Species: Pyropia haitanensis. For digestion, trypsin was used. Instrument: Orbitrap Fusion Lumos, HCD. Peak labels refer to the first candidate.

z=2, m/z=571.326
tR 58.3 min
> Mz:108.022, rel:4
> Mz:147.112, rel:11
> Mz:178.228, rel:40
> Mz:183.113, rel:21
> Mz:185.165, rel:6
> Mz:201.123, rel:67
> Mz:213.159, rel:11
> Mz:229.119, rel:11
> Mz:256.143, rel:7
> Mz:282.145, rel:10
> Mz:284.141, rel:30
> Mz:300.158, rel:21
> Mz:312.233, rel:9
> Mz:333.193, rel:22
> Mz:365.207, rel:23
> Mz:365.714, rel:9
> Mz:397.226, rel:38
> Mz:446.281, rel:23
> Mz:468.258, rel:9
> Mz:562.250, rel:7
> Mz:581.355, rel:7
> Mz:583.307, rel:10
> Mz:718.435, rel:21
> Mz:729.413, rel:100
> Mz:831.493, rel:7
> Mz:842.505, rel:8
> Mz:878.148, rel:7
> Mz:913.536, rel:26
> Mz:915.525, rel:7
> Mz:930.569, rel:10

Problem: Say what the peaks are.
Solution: 147.112 [y1]; 201.123 [a2]; 229.119 [b2]; 282.145 [b3-H2O]; 284.141 [int. PW]; 300.158 [b3]; 333.193 [y2]; 365.207 [y5^2]; 397.226 [int. LPW]; 446.281 [y3]; 583.307 [int. PWLW]; 729.413 [y5]; 842.505 [y6]; 913.536 [y7]

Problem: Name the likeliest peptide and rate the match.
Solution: EVALPWLWK, probability 0.99

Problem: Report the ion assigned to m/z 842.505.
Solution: The peak at m/z 842.505 is the ion y6, which here means the last 6 residues (LPWLWK), charge 1+.

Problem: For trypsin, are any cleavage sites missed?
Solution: No missed sites.

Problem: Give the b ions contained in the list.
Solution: b2 and b3.

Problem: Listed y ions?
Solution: y1, y2, y3, y5, y6 and y7.